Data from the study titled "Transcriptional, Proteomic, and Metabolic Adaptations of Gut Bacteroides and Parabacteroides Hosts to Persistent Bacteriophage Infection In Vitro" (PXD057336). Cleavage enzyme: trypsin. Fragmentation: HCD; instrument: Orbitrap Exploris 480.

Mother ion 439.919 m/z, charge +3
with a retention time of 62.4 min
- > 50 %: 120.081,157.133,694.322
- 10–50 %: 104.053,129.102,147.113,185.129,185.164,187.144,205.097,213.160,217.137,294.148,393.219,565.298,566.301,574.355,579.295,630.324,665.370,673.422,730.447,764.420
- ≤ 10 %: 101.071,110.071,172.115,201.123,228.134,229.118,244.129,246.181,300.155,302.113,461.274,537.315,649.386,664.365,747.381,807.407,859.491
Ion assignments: 147.113 is y1 +K | 246.181 is y2 +V | 730.447 is y6 | 859.491 is y7 +E | 537.315 is y9^2+ +TI | 129.102 is y1-H2O | 217.137 is a2 | 101.071 is imm(Q) | 104.053 is imm(M)
Top candidate: MITIEQLKDVK, probability 0.99
Elemental formula: C58H104N14O18S
Calculated monoisotopic mass: 1316.7374 Da
Intensity explained: 18%
Likely co-fragmented peptide: ALDWVM(ox)K, 2+, precursor 439.73. Ions: 185.129 is b2 | 294.148 is y2 | 300.155 is b3 | 393.219 is y3 | 579.295 is y4 | 694.322 is y5 | 807.407 is y6